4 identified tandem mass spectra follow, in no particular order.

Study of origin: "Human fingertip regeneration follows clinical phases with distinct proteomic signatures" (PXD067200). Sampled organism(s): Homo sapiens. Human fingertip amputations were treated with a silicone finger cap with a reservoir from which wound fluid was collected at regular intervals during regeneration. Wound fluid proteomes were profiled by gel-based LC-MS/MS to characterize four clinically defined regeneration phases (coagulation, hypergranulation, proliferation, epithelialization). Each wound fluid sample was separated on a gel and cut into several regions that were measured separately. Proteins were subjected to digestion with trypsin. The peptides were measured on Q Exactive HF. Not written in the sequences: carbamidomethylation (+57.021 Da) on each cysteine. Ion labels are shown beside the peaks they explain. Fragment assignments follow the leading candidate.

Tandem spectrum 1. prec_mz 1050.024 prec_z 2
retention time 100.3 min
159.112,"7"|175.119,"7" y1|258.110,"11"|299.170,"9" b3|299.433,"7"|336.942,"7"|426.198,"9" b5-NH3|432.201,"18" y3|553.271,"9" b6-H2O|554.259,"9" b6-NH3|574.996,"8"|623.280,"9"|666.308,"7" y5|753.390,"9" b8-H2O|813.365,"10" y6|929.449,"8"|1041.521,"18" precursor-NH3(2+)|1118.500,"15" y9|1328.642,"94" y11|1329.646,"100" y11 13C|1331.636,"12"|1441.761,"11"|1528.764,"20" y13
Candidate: QGLSGQSLPLGFTFSFPCR - 90%
PTMs: only the fixed ones
Monoisotopic mass: 2098.0306 Da

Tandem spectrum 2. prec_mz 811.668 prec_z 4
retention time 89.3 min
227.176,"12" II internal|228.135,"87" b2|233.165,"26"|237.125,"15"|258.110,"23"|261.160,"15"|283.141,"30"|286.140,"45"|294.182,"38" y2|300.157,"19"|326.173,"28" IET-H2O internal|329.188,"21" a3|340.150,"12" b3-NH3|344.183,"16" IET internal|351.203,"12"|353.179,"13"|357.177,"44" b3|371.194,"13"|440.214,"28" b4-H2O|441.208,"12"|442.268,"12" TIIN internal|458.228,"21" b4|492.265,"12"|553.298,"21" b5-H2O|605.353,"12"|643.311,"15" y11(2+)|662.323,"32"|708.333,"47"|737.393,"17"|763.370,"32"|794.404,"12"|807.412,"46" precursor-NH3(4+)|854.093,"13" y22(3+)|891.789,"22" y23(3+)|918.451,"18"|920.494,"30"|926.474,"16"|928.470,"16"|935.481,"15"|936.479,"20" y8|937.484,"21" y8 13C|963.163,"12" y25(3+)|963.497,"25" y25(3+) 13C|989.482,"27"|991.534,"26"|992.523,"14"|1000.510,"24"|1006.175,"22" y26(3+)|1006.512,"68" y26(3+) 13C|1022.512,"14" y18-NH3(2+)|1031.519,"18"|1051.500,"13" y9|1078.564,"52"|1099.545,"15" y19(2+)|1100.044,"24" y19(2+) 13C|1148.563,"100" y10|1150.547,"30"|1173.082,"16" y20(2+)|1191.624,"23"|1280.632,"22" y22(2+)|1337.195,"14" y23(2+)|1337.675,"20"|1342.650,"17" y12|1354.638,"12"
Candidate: NIETIINTFHQYSVKLGHPDTLNQGEFK - 90%
PTMs: none
Monoisotopic mass: 3242.6360 Da

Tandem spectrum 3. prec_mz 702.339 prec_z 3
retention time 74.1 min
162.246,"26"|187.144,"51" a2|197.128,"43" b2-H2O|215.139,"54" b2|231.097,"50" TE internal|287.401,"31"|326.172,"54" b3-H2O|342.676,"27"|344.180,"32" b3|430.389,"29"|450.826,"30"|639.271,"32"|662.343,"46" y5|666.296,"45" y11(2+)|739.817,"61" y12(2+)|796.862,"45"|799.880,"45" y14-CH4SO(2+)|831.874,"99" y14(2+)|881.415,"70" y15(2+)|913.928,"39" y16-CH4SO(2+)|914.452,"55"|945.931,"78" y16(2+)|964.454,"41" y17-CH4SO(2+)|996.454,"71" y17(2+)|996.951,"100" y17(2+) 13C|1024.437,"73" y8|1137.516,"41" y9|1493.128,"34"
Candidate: ITEVALM(+15.99)GHLSCDTKEER - 99%
PTMs: oxidation on M7
Monoisotopic mass: 2103.9929 Da

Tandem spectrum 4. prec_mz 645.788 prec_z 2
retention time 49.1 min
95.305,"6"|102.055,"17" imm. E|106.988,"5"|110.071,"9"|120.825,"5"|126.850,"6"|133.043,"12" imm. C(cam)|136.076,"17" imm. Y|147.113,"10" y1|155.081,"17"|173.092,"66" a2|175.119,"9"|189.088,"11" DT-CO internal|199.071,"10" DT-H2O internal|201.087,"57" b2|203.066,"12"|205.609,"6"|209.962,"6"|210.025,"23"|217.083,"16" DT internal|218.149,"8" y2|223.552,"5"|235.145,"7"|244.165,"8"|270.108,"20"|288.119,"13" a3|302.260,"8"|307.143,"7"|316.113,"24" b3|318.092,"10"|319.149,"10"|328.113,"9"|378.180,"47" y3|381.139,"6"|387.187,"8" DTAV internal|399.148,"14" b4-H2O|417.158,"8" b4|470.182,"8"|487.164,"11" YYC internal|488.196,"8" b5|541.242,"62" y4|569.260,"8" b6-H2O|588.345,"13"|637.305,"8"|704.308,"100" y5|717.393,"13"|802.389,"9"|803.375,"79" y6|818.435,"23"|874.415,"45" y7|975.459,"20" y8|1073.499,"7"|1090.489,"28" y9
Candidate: AEDTAVYYCAK - 99%
PTMs: only the fixed ones
Monoisotopic mass: 1289.5598 Da